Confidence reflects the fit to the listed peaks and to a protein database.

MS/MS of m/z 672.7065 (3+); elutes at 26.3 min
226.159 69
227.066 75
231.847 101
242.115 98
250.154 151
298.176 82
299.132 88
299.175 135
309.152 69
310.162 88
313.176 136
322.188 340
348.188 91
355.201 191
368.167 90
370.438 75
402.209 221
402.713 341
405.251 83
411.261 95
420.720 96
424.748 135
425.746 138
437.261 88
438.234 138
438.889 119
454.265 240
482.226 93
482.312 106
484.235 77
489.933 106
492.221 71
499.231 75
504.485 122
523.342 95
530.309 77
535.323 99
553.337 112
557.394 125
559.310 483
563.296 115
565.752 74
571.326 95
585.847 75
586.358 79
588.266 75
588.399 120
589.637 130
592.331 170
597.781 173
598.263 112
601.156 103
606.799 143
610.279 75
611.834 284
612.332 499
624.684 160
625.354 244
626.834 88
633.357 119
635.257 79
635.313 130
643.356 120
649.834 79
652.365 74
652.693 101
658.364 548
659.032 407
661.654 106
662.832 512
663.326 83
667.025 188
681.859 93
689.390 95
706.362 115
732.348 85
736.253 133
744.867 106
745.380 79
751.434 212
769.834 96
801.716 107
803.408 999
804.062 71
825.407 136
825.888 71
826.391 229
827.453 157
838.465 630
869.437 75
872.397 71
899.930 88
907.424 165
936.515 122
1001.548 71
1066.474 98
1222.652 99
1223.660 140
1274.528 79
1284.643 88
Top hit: [Carbamyl]-TPVPEKVPPPKPATPDFR
Confidence: good
Not ruled out: none
Molecular formula: C93H146N24O26 | Precursor error: +6.8 ppm | Share of listed intensity explained: 34% | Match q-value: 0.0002 | Observed mass: 2015.098 Da
Fragment annotation:
- 242.12: b2
- 309.15: y5-H2O++
- 322.19: y2
- 348.19: b6++
- 355.20: internal PEK
- 402.21: y7++
- 438.23: b4
- 454.27: internal VPEK
- 482.23: internal PATPD
- 559.31: y15+++
- 563.30: y10++
- 592.33: y16+++
- 611.83: y11++
- 624.68: y17+++
- 635.31: y5
- 652.37: y12-H2O++
- 667.03: parent-NH3+++
- 706.36: y6
- 803.41: y7
- 838.47: y15++
- 936.52: y17++
- 1222.65: y11
- 1223.66: y11 iso1

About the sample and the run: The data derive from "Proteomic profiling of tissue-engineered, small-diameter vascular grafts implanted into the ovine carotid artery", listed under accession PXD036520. Species of origin: Ovis aries. Enzymatic digestion was performed using trypsin. Run on timsTOF Pro.